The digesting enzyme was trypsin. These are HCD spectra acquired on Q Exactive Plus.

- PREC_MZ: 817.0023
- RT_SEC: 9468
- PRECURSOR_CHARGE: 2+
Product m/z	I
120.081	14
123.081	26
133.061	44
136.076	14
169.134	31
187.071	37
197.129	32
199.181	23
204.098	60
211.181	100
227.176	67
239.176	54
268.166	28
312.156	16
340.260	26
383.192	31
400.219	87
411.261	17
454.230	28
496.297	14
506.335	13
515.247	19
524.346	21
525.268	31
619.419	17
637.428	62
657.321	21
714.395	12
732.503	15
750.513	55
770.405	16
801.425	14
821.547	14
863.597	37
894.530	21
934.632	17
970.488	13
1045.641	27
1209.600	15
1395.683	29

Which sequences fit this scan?
LLLPTVLLLAADPVAN
Probability: 99%

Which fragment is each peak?
133.06 y1+, 169.13 PV-CO internal, 187.07 y2-NH3+, 197.13 PV internal, 199.18 a2+, 204.10 y2+, 227.18 b2+, 268.17 PVA internal, 312.16 DPV internal, 340.26 b3+, 383.19 y4-NH3+, 400.22 y4+, 411.26 LPTV internal, 515.25 y5+, 524.35 PTVLL internal, 619.42 b6-H2O+, 637.43 b6+, 657.32 y7+, 732.50 b7-H2O+, 750.51 b7+, 770.41 y8+, 863.60 b8+

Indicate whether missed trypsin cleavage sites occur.
Zero.

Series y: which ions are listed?
y1, y2, y4, y5, y7 and y8.

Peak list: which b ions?
b2, b3, b6, b7 and b8.

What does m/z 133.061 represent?
m/z 133.061 is y1+: the last residue (N), charge 1+.